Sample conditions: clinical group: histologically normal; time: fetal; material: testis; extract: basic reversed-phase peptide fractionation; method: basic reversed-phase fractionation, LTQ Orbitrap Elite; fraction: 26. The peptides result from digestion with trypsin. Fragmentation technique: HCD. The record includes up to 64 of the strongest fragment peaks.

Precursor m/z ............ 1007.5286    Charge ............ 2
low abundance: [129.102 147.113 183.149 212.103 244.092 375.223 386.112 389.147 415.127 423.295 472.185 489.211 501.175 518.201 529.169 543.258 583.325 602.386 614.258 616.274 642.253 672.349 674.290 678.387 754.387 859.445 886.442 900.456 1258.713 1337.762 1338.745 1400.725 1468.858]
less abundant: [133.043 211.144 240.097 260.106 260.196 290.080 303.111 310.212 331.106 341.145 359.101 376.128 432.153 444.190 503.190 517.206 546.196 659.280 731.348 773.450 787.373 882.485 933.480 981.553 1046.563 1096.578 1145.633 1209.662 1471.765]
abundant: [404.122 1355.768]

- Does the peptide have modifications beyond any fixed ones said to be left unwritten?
  Yes, specifically carbamylation on the N-terminus, carbamidomethylation on C2 and carbamidomethylation on C10.

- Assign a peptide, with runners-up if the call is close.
  - [Carbamyl]-VC[Carbamidomethyl]ENIPIVLC[Carbamidomethyl]GNKVDIK 0.99

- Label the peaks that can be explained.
  404.122,C[Carbamidomethyl]EN internal
1355.768,y12
303.111,b2
1046.563,y9
432.153,b3
933.480,y8
546.196,b4
659.280,b5
310.212,PIV internal
133.043,imm. C(cam)
260.196,y2
773.450,y7
517.206,C[Carbamidomethyl]ENI internal
1145.633,y10
678.387,y12^2+
642.253,b5-NH3
147.113,y1
1338.745,y12-NH3
423.295,IPIV internal
602.386,y5
386.112,C[Carbamidomethyl]EN-H2O internal
1337.762,y12-H2O
129.102,y1-H2O
375.223,y3
529.169,b4-NH3
1468.858,y13
583.325,PIVLC[Carbamidomethyl] internal
518.201,a4
1258.713,y11

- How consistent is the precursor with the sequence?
  The deviation from the calculated m/z of 1007.5266 is +1.9 ppm.

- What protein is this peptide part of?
  GTP-binding nuclear protein Ran (RAN, P62826), residues 111 to 127.

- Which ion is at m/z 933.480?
  The signal at m/z 933.480 is annotated y8: the last 8 residues (CGNKVDIK), charge 1+.

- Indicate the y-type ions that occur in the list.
  y1, y2, y3, y5, y7, y8, y9, y10, y11, y12 and y13.